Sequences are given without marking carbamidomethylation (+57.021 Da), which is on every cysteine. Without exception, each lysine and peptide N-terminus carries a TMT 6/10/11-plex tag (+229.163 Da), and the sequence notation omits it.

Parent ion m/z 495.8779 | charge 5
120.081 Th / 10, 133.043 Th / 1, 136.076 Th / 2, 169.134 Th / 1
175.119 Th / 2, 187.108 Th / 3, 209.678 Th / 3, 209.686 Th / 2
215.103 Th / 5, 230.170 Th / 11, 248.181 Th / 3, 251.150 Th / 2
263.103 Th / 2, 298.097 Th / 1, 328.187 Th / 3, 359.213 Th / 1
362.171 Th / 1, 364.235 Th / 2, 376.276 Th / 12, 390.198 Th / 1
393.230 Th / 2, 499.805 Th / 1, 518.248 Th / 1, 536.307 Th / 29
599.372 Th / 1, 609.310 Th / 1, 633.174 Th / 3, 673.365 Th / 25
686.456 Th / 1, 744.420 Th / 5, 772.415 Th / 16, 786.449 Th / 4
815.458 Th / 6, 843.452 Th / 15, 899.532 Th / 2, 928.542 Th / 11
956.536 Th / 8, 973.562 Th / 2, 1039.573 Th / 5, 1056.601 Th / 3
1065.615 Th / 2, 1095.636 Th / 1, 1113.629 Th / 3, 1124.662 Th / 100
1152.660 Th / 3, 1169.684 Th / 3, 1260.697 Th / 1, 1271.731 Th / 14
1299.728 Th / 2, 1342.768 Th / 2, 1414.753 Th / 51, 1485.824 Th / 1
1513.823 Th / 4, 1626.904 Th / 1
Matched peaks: 536.31 = y2, 673.37 = y3, 376.28 = y1, 230.17 = cleaved tag, 120.08 = Imm-F, 786.45 = y4, 1113.63 = y7, 328.19 = DVL internal, 899.53 = y5, 364.24 = LIH internal, 1260.70 = y8, 362.17 = FDV internal, 499.81 = y6++, 133.04 = Imm-C(cam)
Shortlist:
1. QRQEALM[Oxidation]LFDVLIHCK (99%)
Molecular formula: C104[13C]8H185N27[15N]2O29S2
Error: -0.5 ppm
Share of listed intensity explained: 27%
Backbone bonds with an ion: 8 of 15
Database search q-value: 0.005

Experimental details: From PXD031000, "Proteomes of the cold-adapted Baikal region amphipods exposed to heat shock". Conditions of this sample: organism: Gammarus lacustris; material: whole body; mixed conditions: heat shock (24.6 °C, 24 h), control 6 °C before and after exposition, pooled reference. The proteins were cleaved with trypsin. Spectrometer: Q Exactive. These are deconvoluted peaks, so an ion of higher charge, the precursor included, can appear at its 1+ m/z.